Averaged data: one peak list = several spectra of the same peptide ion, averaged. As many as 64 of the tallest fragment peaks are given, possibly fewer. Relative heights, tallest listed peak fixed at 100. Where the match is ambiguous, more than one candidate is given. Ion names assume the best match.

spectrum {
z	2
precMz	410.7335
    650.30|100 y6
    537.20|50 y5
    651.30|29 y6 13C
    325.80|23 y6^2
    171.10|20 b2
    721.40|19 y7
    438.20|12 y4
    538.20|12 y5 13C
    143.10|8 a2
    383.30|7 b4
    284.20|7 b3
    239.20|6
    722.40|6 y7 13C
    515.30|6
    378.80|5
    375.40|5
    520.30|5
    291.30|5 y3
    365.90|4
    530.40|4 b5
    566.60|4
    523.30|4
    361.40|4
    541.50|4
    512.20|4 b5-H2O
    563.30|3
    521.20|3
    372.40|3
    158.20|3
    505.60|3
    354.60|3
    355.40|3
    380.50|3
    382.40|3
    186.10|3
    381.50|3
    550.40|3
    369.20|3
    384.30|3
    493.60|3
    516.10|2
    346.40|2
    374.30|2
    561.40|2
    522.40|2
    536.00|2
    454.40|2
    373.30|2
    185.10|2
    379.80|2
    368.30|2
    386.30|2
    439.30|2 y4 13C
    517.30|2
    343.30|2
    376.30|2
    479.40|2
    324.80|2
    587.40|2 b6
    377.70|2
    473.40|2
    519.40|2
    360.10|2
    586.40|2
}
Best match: VAIVM[+15.9949]GSK 99%
Elemental formula: C35H65N9O11S
Theoretical neutral mass: 819.4524 Da
Explained intensity: 69%
Bonds covered: 6 of 7
Protein: N5-carboxyaminoimidazole ribonucleotide mutase (purE, P0AG18)
Residues: 10-17
Residues the ladder does not order: S7-K8

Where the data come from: Sample source (organism): Escherichia coli. Fragmentation: CID. Expect fragment mass errors of up to 0.5 m/z.